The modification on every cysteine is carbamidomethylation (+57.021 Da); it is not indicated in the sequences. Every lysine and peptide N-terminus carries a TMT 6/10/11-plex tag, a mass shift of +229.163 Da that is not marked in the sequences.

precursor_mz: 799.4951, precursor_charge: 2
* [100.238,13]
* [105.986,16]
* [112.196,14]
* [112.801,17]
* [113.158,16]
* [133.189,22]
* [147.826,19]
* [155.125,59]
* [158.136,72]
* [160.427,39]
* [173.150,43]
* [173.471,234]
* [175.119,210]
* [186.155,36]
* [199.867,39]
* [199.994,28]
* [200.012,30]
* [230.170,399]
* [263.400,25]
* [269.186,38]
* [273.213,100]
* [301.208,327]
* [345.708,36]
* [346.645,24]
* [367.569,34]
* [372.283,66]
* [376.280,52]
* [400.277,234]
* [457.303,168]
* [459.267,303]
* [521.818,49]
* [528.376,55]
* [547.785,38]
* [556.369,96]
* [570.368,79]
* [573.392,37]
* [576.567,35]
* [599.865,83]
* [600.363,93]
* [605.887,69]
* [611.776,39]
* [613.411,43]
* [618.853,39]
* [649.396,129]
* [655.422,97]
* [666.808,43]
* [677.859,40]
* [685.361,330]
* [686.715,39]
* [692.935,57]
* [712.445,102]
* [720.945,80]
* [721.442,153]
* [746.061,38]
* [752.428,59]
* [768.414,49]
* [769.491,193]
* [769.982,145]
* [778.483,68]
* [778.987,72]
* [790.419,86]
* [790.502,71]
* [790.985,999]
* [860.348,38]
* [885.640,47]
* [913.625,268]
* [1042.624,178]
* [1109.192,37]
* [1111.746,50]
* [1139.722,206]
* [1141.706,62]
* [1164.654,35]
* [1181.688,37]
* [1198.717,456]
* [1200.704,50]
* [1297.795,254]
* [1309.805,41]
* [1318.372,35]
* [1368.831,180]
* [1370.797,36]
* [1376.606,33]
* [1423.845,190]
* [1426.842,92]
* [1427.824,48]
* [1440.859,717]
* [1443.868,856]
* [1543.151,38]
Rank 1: AVGVKPEAVNR [99%]
Modifications: only the fixed ones | Formula: C65[13C]8H126N18[15N]2O19 | Monoisotopic mass: 1596.9717 Da | Intensity explained: 56% | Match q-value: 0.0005 | Source protein: Uncharacterized protein (CHLRE_13g562850v5, A8HR79)
Assignments:
y1: 175.119
whole tag: 230.170
a1: 273.213
b1: 301.208
a2: 372.283
b2: 400.277
b3: 457.303
y4: 459.267
y7²⁺: 521.818
a4: 528.376
b4: 556.369
b7²⁺: 570.368
y9²⁺: 599.865
y9²⁺ 13C: 600.363
b8²⁺: 605.887
y10²⁺: 649.396
b9²⁺: 655.422
y6: 685.361
b10²⁺: 712.445
p-H2O²⁺: 790.502
p-NH3²⁺: 790.985
b5: 913.625
y7: 1042.624
b7: 1139.722
y8: 1141.706
y9-NH3: 1181.688
y9: 1198.717
y10: 1297.795
b9: 1309.805
b10: 1423.845

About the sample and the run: The sample analysed here came from Chlamydomonas reinhardtii. Recorded for this sample: material: extracellular vesicles from culture medium. enzyme=trypsin. The mass spectrometer used was Orbitrap Fusion, with HCD as the fragmentation method.